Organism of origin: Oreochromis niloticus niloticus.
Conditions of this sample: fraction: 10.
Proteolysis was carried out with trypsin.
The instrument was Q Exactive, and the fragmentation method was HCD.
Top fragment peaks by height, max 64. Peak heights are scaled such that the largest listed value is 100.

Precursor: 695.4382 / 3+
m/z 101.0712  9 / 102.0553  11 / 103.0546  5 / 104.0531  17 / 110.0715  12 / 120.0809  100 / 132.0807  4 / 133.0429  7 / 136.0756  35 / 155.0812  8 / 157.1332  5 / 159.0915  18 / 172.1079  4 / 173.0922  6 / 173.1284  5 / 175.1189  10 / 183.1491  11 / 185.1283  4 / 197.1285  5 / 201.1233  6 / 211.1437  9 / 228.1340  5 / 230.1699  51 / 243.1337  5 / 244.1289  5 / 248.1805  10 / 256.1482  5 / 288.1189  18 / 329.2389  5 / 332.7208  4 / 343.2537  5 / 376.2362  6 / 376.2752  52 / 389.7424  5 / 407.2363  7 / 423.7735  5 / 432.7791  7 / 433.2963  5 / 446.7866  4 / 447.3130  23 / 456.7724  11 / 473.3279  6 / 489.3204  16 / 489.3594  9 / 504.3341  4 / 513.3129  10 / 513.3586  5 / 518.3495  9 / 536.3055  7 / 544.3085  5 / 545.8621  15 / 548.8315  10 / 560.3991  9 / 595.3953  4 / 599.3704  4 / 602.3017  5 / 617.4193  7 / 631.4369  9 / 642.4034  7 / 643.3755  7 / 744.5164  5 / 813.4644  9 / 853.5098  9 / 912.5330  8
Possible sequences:
#1 [+229.1629]-LINQDVLAMLLALAK[+229.1629] (firm, 99%)
Elemental formula: C90[13C]8H172N20[15N]2O24S | Calculated monoisotopic mass: 2083.2845 Da | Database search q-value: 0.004 | Order taken from the database: I2-D5, L7-L10
Explained peaks:
m/z 101.0712  9 (immonium Q) / 102.0553  11 (?) / 103.0546  5 (?) / 104.0531  17 (immonium M) / 110.0715  12 (?) / 120.0809  100 (?) / 132.0807  4 (?) / 133.0429  7 (?) / 136.0756  35 (?) / 155.0812  8 (?) / 157.1332  5 (?) / 159.0915  18 (?) / 172.1079  4 (?) / 173.0922  6 (?) / 173.1284  5 (?) / 175.1189  10 (?) / 183.1491  11 (?) / 185.1283  4 (?) / 197.1285  5 (?) / 201.1233  6 (?) / 211.1437  9 (?) / 228.1340  5 (?) / 230.1699  51 (whole tag) / 243.1337  5 (?) / 244.1289  5 (?) / 248.1805  10 (?) / 256.1482  5 (?) / 288.1189  18 (?) / 329.2389  5 (?) / 332.7208  4 (?) / 343.2537  5 (b1) / 376.2362  6 (?) / 376.2752  52 (y1) / 389.7424  5 (?) / 407.2363  7 (?) / 423.7735  5 (?) / 432.7791  7 (?) / 433.2963  5 (?) / 446.7866  4 (?) / 447.3130  23 (y2) / 456.7724  11 (?) / 473.3279  6 (?) / 489.3204  16 (?) / 489.3594  9 (?) / 504.3341  4 (?) / 513.3129  10 (?) / 513.3586  5 (?) / 518.3495  9 (?) / 536.3055  7 (?) / 544.3085  5 (?) / 545.8621  15 (?) / 548.8315  10 (?) / 560.3991  9 (y3) / 595.3953  4 (?) / 599.3704  4 (?) / 602.3017  5 (?) / 617.4193  7 (?) / 631.4369  9 (y4) / 642.4034  7 (?) / 643.3755  7 (?) / 744.5164  5 (y5) / 813.4644  9 (b5) / 853.5098  9 (?) / 912.5330  8 (b6)